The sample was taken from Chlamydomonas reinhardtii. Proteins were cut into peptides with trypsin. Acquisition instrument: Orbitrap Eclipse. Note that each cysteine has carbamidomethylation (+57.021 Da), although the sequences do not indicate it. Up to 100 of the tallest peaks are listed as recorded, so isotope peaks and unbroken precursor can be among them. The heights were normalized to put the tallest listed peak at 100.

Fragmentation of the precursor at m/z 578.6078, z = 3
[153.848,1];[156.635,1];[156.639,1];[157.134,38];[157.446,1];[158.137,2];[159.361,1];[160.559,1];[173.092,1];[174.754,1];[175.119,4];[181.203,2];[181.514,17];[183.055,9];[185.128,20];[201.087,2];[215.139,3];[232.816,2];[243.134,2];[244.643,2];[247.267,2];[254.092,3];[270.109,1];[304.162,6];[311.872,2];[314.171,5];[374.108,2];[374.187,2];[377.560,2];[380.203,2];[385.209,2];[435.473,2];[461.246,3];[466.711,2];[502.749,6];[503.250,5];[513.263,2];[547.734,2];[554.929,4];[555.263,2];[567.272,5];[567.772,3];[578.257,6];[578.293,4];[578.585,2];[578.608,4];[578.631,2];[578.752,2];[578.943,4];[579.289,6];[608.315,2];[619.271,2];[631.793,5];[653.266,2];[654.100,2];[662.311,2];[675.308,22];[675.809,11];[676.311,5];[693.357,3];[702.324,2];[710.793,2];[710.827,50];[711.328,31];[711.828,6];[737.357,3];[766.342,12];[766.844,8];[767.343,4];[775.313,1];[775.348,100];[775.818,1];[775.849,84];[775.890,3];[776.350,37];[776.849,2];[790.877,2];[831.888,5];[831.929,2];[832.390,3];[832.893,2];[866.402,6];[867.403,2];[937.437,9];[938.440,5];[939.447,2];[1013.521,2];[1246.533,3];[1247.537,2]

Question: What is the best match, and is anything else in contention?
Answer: ALEASEEWRQTEER
Conf.: confident
Alternatives: n/a

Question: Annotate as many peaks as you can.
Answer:
y1: 175.119
y2: 304.162
y5: 662.311
y7^2+: 502.749
y8^2+: 567.272
y9^2+: 631.793
y10^2+: 675.308
y11^2+: 710.827
y12^2+: 775.348
y13^2+: 831.888
y13^3+: 554.929
b2: 185.128
b3: 314.171
b4: 385.209
y12-18^2+: 766.342
a2: 157.134
p^3+: 578.608
p^2+: 867.403
internal EA-28: 173.092
internal EA: 201.087
internal LE-28: 215.139
internal LE: 243.134
a2 isotope: 158.137
y7^2+ isotope: 503.250
y13^3+ isotope: 555.263
y8^2+ isotope: 567.772
p^3+ isotope: 578.943
y10^2+ isotope: 675.809
y10^2+ 2nd isotope: 676.311
y11^2+ isotope: 711.328
y11^2+ 2nd isotope: 711.828
y12-18^2+ isotope: 766.844
y12-18^2+ 2nd isotope: 767.343
y12^2+ isotope: 775.849
y12^2+ 2nd isotope: 776.350
y12^2+ 3rd isotope: 776.849
y13^2+ isotope: 832.390
y13^2+ 2nd isotope: 832.893